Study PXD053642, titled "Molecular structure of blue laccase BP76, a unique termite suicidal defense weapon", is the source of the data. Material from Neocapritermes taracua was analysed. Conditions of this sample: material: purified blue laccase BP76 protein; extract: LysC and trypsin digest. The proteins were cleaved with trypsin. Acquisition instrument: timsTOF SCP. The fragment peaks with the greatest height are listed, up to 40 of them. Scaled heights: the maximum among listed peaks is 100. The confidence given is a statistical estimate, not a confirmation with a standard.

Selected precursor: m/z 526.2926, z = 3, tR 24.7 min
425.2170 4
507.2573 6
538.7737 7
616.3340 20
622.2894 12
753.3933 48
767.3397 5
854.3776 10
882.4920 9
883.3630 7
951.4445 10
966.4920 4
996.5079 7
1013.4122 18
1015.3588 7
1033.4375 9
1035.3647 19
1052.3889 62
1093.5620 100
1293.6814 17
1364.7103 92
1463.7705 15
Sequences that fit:
- LVASIPDKHNVLDR 0.99
Modifications: none
Formula: C69H117N21O21
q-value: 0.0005
Protein match: Laccase BP76 (A0A0S3AND7)
Measured neutral mass: 1575.856 Da
Stretches of unproven order: S4-I5, D7-K8, N10-R14
What each peak is: 1093.56 [y9]; 1364.71 [y12]; 753.39 [y6]; 616.33 [y5]; 1293.68 [y11]; 1463.77 [y13]; 996.51 [y8]; 538.77 [y9-NH3++]